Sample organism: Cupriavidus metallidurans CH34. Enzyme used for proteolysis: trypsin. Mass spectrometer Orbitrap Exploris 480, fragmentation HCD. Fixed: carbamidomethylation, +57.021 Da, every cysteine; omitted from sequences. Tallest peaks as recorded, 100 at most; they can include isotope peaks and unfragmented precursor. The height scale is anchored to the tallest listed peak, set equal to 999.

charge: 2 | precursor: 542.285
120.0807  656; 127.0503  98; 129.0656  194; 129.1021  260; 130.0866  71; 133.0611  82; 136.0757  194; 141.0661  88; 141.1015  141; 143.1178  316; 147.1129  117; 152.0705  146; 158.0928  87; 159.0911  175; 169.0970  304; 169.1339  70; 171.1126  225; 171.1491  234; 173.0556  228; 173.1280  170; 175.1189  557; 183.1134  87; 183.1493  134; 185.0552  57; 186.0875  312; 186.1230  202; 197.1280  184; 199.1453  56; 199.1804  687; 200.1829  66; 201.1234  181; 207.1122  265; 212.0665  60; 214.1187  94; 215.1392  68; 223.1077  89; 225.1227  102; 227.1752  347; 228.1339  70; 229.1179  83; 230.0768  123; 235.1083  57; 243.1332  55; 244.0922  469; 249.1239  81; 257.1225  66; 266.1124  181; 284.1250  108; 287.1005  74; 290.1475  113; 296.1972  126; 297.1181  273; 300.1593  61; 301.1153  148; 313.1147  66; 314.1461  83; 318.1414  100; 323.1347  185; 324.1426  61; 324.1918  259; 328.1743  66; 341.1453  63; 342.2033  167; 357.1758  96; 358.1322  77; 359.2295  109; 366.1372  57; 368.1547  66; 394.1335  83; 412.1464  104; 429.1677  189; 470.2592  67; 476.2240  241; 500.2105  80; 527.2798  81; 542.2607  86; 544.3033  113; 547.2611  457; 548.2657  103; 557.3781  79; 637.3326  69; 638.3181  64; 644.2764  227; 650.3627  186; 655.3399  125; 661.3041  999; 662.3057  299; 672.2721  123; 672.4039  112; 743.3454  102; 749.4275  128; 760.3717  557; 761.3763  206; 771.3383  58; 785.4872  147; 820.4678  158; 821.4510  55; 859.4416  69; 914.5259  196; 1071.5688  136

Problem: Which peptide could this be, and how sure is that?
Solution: [-17.0265]-QLVVNAWDR [0.99]

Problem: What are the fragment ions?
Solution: 661.3041 is y5, 175.1189 is y1, 760.3717 is y6, 547.2611 is y4, 662.3057 is y5 iso1, 207.1122 is b2-H2O, 324.1918 is b3, 476.2240 is y3, 644.2764 is y5-NH3, 761.3763 is y6 iso1, 197.1280 is a2, 159.0911 is imm(W), 296.1972 is a3, 290.1475 is y2, 548.2657 is y4 iso1, 743.3454 is y6-NH3, 225.1227 is b2, 158.0928 is y1-NH3, 859.4416 is y7
Another precursor seems to contribute: LSFEAGIHQLGGHAVFLNTR, charge 4, m/z 542.54; its peaks: 201.1234 is b2, 650.3627 is y5, 749.4275 is y6, 820.4678 is y7, 1071.5688 is y10